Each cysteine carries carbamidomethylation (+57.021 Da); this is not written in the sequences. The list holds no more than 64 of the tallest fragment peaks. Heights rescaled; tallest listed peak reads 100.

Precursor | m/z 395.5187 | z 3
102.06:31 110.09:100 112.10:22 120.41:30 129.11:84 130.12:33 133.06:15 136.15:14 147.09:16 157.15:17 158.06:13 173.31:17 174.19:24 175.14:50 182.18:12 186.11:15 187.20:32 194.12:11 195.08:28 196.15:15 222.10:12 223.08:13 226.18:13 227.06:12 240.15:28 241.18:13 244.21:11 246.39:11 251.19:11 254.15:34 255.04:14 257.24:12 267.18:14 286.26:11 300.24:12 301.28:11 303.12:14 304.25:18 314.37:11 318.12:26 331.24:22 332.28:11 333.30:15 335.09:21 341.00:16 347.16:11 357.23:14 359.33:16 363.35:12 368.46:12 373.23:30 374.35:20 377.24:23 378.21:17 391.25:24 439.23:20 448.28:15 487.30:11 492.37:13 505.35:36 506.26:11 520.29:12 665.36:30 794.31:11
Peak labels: 110.09 imm. H, 129.11 a1, 157.15 y1-H2O, 175.14 y1, 226.18 a2, 254.15 b2, 318.12 y2-NH3, 333.30 y5++, 335.09 y2, 373.23 b3-H2O, 391.25 b3, 448.28 y3, 505.35 y4, 506.26 y4 isotope, 520.29 b4, 665.36 y5, 794.31 y6
Best candidate: RPHECGICR (confident)
Calculated mass: 1183.5339 Da; Precursor mass error: +0.3 ppm; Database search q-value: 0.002; Taxon: Mus musculus; Observed mass: 1183.534 Da; Order not fixed by the main ion series: R1-P2

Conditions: Source species: Mus musculus. Proteins were subjected to digestion with trypsin. Fragment tolerance: 0.5 m/z.